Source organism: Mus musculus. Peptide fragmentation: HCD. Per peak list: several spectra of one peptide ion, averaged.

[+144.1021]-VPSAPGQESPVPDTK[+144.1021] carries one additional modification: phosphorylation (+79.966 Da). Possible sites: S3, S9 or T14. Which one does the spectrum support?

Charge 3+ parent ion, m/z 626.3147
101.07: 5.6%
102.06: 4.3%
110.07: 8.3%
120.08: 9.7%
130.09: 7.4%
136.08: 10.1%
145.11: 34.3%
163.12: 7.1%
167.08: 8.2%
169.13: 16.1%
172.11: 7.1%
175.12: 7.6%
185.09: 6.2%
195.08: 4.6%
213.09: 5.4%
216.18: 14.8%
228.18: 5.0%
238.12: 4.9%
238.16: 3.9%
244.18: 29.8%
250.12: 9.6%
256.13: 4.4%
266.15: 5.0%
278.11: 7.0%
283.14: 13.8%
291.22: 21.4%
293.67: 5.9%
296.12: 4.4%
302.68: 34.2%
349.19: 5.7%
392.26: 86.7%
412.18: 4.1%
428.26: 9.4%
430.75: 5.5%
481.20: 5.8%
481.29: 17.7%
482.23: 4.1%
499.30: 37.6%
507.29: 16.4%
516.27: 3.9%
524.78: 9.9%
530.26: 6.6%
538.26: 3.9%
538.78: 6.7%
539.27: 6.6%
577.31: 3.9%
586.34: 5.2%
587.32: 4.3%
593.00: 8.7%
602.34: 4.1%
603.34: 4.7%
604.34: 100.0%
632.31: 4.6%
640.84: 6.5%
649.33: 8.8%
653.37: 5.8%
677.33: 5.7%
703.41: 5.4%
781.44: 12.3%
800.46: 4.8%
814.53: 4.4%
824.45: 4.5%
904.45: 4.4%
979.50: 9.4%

ion(s): y4 2+ at 302.68, y2 at 392.26 and y4 at 604.34 | fits: S9 | does not fit: T14. The fragment evidence, b3 at 428.26, b4 at 499.30 and b7 at 781.44, agrees with S9 but not with S3. The modification is placed on S9, which gives [+144.1021]-VPSAPGQES[+79.9663]PVPDTK[+144.1021].

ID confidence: confident, 99%
Interpreted peaks: y1 (291.22); y2 (392.26); y3 (507.29); y4 (604.34); y4 2+ (302.68); y5 (703.41); y6 (800.46); b1 (244.18); b3 (428.26); b4 (499.30); b6 (653.37); b7 (781.44); y4-H2O (586.34); y4-H2O 2+ (293.67); y11-H3PO4 2+ (640.84); b4-H2O (481.29); b9-H3PO4 (979.50); a1 (216.18); PS-H2O internal (167.08); PS internal (185.09); PD internal (213.09); PSA-H2O internal (238.12); PSA internal (256.13); PGQ internal (283.14); PGQE internal (412.18); PSAPGQ internal (538.26); immonium Q (101.07); immonium E (102.06); whole tag (145.11)